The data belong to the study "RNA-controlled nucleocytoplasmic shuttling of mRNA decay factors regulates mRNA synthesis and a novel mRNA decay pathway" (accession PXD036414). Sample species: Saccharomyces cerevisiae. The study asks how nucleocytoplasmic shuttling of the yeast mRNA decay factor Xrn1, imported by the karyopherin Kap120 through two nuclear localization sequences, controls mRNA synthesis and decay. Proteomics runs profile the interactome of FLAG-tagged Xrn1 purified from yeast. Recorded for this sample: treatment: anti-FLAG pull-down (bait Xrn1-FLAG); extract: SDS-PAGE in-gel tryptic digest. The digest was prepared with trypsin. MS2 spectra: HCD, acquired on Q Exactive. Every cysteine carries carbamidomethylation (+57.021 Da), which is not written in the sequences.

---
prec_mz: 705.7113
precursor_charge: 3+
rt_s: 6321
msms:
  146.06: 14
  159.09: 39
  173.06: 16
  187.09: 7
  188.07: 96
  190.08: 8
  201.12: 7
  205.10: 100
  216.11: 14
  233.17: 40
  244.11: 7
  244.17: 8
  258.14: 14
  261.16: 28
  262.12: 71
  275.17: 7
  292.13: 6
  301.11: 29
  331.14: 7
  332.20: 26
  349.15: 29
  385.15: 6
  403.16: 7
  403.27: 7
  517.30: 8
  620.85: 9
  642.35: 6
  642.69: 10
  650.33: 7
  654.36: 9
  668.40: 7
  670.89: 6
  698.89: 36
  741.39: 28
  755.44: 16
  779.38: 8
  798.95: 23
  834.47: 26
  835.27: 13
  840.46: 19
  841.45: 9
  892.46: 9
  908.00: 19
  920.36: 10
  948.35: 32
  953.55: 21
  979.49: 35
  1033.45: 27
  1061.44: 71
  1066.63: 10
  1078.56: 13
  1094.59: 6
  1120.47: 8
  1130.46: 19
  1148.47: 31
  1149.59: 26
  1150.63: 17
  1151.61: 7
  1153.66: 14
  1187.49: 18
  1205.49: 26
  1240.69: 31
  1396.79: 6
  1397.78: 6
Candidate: GDQFASLGVSSLLVSHLEQK
Probability correct: 99%
Calculated mass: 2114.1008 Da
Matched intensity: 27%
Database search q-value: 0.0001
Protein's organism: Saccharomyces cerevisiae
Precursor neutral mass: 2114.112 Da
Residues whose order the peaks leave open: G1-D2, G8-V9, L17-E18, Q19-K20
Assigned peaks:
- b2, 173.06
- y2-NH3, 258.14
- y2, 275.17
- b3, 301.11
- y4, 517.30
- y11 2+, 620.85
- y5, 654.36
- y13 2+, 698.89
- y6, 741.39
- y14 2+, 755.44
- y15 2+, 798.95
- y16 2+, 834.47
- y7, 840.46
- y17 2+, 908.00
- y8, 953.55
- y9, 1066.63
- y10, 1153.66
- y11, 1240.69
- y13, 1396.79
- y13 isotope, 1397.78